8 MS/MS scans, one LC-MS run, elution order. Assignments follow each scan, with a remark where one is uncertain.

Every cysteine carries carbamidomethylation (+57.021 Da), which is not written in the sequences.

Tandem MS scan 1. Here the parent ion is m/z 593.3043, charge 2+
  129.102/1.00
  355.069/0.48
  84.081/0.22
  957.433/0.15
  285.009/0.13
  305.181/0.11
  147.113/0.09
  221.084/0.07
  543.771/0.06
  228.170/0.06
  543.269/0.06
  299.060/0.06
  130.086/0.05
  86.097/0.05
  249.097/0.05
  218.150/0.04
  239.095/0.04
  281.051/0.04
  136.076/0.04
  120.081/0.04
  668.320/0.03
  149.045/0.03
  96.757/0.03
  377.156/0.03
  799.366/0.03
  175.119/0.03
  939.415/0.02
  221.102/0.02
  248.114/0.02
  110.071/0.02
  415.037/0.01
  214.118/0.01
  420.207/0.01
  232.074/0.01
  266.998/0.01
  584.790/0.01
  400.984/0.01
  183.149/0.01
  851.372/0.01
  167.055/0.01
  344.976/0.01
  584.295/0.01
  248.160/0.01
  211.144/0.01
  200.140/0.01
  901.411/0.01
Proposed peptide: VKGTMTFDGTK at M+1
Confidence in the match: very strong
Molecular formula: C51H85N13O17S
Bonds covered: 8 of 10
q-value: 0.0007
Labelled peaks:
  147.11 y1
  248.16 y2
  305.18 y3
  420.21 y4
  668.32 y6
  799.37 y7
  957.43 y9
  543.27 y10²⁺
  228.17 b2
  129.10 y1-H2O
  130.09 y1-NH3
  939.42 y9-H2O
  211.14 b2-NH3
  584.30 precursor-NH3²⁺
  84.08 immonium K-NH3
  120.08 immonium F
  543.77 y10²⁺ iso1

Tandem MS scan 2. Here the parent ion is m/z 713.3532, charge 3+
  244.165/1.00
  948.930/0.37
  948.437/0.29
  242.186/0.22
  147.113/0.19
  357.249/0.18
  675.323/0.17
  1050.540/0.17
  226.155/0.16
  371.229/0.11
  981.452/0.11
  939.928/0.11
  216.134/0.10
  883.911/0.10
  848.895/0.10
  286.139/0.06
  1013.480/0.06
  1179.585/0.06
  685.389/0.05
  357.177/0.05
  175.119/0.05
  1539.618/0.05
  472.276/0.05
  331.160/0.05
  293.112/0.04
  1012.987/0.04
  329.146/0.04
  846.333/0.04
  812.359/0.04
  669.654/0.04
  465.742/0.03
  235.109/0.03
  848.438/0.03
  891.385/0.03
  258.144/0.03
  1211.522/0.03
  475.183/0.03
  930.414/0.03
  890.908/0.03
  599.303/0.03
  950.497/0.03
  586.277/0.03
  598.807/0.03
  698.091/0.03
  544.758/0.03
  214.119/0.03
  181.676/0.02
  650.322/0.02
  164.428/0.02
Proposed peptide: IKEAYESHETTYNVDLPK at M+1
Confidence in the match: very strong
Molecular formula: C95H145N23O33
Bonds covered: 10 of 17
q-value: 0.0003
Labelled peaks:
  147.11 y1
  244.17 y2
  357.25 y3
  472.28 y4
  685.39 y6
  1050.54 y9
  1179.59 y10
  883.91 y15²⁺
  948.44 y16²⁺
  675.32 y17³⁺
  242.19 b2
  371.23 b3
  890.91 b15²⁺
  226.16 y2-H2O
  939.93 y16-NH3²⁺
  214.12 int. NV
  235.11 int. AY
  258.14 int. KE
  293.11 int. YE
  329.15 int. NVD

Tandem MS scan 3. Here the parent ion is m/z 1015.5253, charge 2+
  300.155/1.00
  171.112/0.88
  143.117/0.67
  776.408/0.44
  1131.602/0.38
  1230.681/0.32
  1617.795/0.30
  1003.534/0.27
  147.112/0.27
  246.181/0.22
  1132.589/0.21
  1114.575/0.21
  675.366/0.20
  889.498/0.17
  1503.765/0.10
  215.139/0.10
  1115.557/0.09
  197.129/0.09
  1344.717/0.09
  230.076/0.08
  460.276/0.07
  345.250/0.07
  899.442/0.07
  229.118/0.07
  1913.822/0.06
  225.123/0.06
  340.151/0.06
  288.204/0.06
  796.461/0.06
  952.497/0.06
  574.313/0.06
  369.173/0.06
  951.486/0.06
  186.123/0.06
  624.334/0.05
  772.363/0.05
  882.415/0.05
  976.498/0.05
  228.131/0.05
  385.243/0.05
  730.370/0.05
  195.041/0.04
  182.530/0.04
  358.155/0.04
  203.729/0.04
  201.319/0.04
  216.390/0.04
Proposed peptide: AVEIN[Deamidated]GTNVQNLTTNDVVK
Confidence in the match: strong
Molecular formula: C85H144N24O33
Bonds covered: 15 of 18
Labelled peaks:
  147.11 y1
  246.18 y2
  345.25 y3
  460.28 y4
  574.31 y5
  675.37 y6
  776.41 y7
  889.50 y8
  1003.53 y9
  1131.60 y10
  1230.68 y11
  1344.72 y12
  1617.80 y15
  171.11 b2
  300.16 b3
  899.44 b9
  1114.58 y10-NH3
  882.42 b9-NH3
  143.12 a2
  197.13 int. LT-H2O
  215.14 int. LT
  228.13 int. VQ
  229.12 int. VE
  230.08 int. ND

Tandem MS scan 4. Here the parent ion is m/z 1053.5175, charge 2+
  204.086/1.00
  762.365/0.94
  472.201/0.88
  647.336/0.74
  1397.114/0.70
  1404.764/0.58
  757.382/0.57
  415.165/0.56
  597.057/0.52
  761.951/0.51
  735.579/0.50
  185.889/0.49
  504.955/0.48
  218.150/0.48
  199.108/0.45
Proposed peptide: TPTGDPFSLSDIIN[Deamidated]GESGVAK
Confidence in the match: moderate
Labelled peaks:
  218.15 y2
  647.34 y7
  762.37 y8
  199.11 b2
  472.20 b5

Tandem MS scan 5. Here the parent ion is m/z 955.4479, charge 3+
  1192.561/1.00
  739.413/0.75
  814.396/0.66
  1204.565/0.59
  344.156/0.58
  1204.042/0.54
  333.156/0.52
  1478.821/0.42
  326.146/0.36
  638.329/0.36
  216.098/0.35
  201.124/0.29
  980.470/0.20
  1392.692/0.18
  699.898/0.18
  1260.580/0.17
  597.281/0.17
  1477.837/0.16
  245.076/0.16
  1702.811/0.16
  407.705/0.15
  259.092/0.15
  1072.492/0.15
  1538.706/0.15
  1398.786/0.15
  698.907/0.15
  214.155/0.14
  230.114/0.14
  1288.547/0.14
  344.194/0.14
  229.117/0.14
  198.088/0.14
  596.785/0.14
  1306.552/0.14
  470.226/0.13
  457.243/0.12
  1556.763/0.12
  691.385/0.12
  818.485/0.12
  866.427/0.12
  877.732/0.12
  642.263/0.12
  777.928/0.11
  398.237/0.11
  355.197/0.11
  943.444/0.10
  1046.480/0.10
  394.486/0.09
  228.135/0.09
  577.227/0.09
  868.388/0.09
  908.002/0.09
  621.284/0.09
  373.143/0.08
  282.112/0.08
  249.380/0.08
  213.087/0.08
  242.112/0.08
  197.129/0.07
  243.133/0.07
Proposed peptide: NTQIGEENFQFYSLPDLNDGRYDK at M+1
Confidence in the match: strong
Molecular formula: C126H183N33O44
Bonds covered: 9 of 23
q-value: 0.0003
Labelled peaks:
  638.33 y5
  980.47 y8
  1192.56 y10
  596.79 y10²⁺
  1392.69 y12
  1702.81 y14
  1046.48 y17²⁺
  1204.04 y20²⁺
  1260.58 y21²⁺
  216.10 b2
  344.16 b3
  457.24 b4
  1538.71 y13-NH3
  198.09 b2-H2O
  326.15 b3-H2O
  868.39 b8-H2O
  597.28 y10²⁺ iso1

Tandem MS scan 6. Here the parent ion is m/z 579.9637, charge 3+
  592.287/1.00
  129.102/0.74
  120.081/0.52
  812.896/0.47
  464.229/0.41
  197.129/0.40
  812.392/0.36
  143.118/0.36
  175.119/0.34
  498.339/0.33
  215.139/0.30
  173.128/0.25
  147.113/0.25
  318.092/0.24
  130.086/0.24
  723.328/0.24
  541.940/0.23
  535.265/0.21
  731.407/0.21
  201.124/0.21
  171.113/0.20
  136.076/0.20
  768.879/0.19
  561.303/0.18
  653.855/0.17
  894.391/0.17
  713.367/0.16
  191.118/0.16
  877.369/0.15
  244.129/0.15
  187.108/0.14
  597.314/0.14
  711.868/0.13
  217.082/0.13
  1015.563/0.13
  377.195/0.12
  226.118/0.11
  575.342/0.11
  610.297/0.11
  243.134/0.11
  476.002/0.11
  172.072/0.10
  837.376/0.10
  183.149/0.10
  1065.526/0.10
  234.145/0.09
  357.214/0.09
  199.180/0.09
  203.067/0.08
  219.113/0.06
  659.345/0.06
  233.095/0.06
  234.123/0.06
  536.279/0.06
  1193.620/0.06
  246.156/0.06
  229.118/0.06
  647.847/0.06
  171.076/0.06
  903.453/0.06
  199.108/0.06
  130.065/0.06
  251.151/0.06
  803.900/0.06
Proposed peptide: ISDDIKDEIERFEK at M+1
Confidence in the match: strong
Molecular formula: C75H121N19O28
Bonds covered: 6 of 13
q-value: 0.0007
Labelled peaks:
  147.11 y1
  1065.53 y8
  1193.62 y9
  597.31 y9²⁺
  653.86 y10²⁺
  768.88 y12²⁺
  812.39 y13²⁺
  201.12 b2
  129.10 y1-H2O
  130.09 y1-NH3
  173.13 a2
  318.09 int. SDD
  357.21 int. DIK
  120.08 immonium F
  812.90 y13²⁺ iso1

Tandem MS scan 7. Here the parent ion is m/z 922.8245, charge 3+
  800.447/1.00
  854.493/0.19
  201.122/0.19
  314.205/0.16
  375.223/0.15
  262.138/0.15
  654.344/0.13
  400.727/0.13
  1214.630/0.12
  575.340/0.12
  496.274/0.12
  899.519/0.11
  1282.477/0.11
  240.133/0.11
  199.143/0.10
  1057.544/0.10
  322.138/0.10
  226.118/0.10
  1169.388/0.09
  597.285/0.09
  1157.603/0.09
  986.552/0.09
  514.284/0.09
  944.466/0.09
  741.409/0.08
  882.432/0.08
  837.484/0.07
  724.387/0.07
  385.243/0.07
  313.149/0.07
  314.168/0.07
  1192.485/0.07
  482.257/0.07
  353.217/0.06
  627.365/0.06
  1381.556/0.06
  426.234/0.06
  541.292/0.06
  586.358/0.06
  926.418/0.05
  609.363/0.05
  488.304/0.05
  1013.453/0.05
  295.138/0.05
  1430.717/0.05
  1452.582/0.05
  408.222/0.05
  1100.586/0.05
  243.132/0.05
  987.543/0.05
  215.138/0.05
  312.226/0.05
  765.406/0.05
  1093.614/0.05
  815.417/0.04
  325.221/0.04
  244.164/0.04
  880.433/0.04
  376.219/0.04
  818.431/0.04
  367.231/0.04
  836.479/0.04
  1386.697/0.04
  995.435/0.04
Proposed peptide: SLLAELNLPAAIEDTGGNSVPQSLLDK at M+1
Confidence in the match: very strong
Molecular formula: C120H201N31O43
Bonds covered: 19 of 26
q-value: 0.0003
Labelled peaks:
  262.14 y2
  375.22 y3
  488.30 y4
  575.34 y5
  800.45 y7
  400.73 y7²⁺
  899.52 y8
  986.55 y9
  1100.59 y10
  1157.60 y11
  1214.63 y12
  1430.72 y14
  201.12 b2
  314.21 b3
  385.24 b4
  514.28 b5
  627.37 b6
  741.41 b7
  854.49 b8
  1093.61 b11
  367.23 b4-H2O
  496.27 b5-H2O
  609.36 b6-H2O
  724.39 b7-NH3
  836.48 b8-H2O
  215.14 int. EL-CO
  226.12 int. PQ
  240.13 int. PAA
  243.13 int. EL
  295.14 int. PQS-H2O
  313.15 int. PQS
  314.17 int. LAE
  353.22 int. LPAA
  426.23 int. PQSL
  482.26 int. PAAIE
  597.29 int. PAAIED
  654.34 int. PQSLLD
  837.48 b8-H2O iso1

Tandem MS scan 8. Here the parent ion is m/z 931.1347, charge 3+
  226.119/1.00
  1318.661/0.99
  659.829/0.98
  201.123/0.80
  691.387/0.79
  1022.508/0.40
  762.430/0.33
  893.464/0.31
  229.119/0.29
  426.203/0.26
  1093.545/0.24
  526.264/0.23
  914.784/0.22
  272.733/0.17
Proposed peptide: DILNSLDDMILDIPGAAEMAGQFIAR at M+2
Confidence in the match: strong
Molecular formula: C121H197N31O40S2
Bonds covered: 7 of 25
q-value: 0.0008
Labelled peaks:
  691.39 y6
  762.43 y7
  893.46 y8
  1022.51 y9
  1093.55 y10
  1318.66 y13
  659.83 y13²⁺
  229.12 b2
  201.12 a2
  226.12 int. PGA

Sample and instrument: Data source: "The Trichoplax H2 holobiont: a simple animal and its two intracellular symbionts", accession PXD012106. This one is from Trichoplax sp. H2. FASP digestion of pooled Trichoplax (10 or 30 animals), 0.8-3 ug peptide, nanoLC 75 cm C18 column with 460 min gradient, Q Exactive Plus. Experimental condition: material: whole animals. Digested with trypsin. For these spectra the fragmentation method was HCD.